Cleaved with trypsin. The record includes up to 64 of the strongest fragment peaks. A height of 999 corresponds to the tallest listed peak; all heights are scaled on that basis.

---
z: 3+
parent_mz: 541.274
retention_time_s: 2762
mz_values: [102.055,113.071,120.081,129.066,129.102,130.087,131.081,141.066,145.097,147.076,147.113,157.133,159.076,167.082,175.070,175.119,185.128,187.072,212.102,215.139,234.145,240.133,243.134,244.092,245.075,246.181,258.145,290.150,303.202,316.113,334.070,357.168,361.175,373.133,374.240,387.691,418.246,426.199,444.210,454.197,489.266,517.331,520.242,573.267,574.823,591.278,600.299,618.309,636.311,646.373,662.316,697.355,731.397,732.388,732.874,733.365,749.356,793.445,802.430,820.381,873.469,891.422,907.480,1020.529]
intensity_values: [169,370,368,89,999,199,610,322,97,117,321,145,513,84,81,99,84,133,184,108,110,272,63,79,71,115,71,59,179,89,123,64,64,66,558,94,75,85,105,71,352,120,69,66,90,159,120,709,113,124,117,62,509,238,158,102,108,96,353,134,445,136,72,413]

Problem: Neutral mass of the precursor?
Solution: Multiplying (m/z − 1.00728) by 3 gives a neutral mass of 1620.800 Da.

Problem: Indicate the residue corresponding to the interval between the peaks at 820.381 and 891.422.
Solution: They sit 71.041 apart, and that matches alanine (A) (residue mass 71.037).

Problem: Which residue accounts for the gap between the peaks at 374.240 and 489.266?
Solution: The separation is 115.026, consistent with aspartate (D) at residue mass 115.027.

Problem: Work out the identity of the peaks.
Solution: [(147.113, "y1"), (246.181, "y2"), (303.202, "y3"), (374.240, "y4"), (489.266, "y5"), (618.309, "y6"), (731.397, "y7"), (802.430, "y8"), (873.469, "y9"), (1020.529, "y10"), (574.823, "y11^2+"), (159.076, "b2"), (749.356, "b7"), (820.381, "b8"), (891.422, "b9"), (129.102, "y1-H2O"), (130.087, "y1-NH3"), (600.299, "y6-H2O"), (141.066, "b2-H2O"), (212.102, "b3-H2O"), (131.081, "a2"), (129.066, "AG internal"), (157.133, "AL-CO internal"), (185.128, "AL internal"), (187.072, "AD internal"), (215.139, "LQ[Deamidated]-CO internal"), (240.133, "EK-H2O internal"), (243.134, "LQ[Deamidated] internal"), (244.092, "DAG internal"), (245.075, "DE internal"), (258.145, "EK internal"), (290.150, "FAA internal"), (316.113, "ADE internal"), (373.133, "Q[Deamidated]DAG internal"), (418.246, "KFAA internal"), (444.210, "ADEK internal"), (520.242, "DEKF internal"), (102.055, "Imm-E"), (120.081, "Imm-F")]

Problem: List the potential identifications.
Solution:
- GTADEKFAALQ[Deamidated]DAGVK [99%]

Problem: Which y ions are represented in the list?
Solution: y1, y2, y3, y4, y5, y6, y7, y8, y9, y10 and y11.

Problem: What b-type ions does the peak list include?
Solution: b2, b7, b8 and b9.

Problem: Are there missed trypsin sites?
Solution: Yes, 1; the enzyme did not cut after K6.